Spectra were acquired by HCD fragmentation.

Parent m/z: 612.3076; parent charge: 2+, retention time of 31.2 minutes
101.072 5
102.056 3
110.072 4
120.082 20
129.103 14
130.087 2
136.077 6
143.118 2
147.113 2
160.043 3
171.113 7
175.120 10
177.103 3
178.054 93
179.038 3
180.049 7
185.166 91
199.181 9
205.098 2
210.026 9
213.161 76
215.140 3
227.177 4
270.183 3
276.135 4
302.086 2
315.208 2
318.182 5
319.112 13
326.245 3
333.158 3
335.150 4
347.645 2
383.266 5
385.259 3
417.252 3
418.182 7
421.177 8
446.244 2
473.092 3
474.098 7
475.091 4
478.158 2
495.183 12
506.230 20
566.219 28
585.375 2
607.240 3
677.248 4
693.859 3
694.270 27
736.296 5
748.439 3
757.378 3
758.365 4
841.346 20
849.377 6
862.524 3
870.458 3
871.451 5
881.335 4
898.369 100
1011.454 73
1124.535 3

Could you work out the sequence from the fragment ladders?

Precursor m/z 612.3076 at 2+ works out to 1222.601 Da neutral mass.

Reading the y ions from the C-terminus, with water plus a proton (19.018) as the start:
y1 175.120: +156.102 = R
y2 335.150: +160.030 = C(+57.02)
y3 495.183: +160.033 = C(+57.02)
y4 566.219: +71.036 = A
y6 841.346: +275.127 = a gap (could be F + Q, or K + M(+15.99), in either order)
y7 898.369: +57.023 = G
y8 1011.454: +113.085 = L/I
y9 1124.535: +113.081 = L/I
The whole peptide (MH+) lies 99.07 above the last y ion, matching V

The b ions, taken from the N-terminus, build up from a proton (1.007):
b2 213.161: +212.154 = a gap (could be L/I + V, in either order)
b3 326.245: +113.084 = L/I
b4 383.266: +57.021 = G

Sequence with mass gaps: VLLG[gap 275.127]AC[Carbamidomethyl]C[Carbamidomethyl]R. I and L are not distinguished.

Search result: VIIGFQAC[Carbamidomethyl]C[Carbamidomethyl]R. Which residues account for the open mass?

275.127 = FQ (calculated 275.127)
Total: 1222.595 Da calculated, 1222.601 Da from the precursor.

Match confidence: 99%
Assigned peaks:
  175.120 y(1)
  335.150 y(2)
  495.183 y(3)
  566.219 y(4)
  347.645 y(5)++
  841.346 y(6)
  421.177 y(6)++
  898.369 y(7)
  1011.454 y(8)
  506.230 y(8)++
  1124.535 y(9)
  213.161 b(2)
  326.245 b(3)
  383.266 b(4)
  478.158 y(3)-NH3
  677.248 y(5)-NH3
  881.335 y(7)-NH3
  871.451 b(8)-H2O
  185.166 a(2)
  143.118 int. IG-CO
  171.113 int. IG
  177.103 int. GF-CO
  199.181 int. II-CO
  205.098 int. GF
  227.177 int. II
  276.135 int. FQ
  318.182 int. IGF
  333.158 int. GFQ
  446.244 int. IGFQ
  101.072 Q immonium
  120.082 F immonium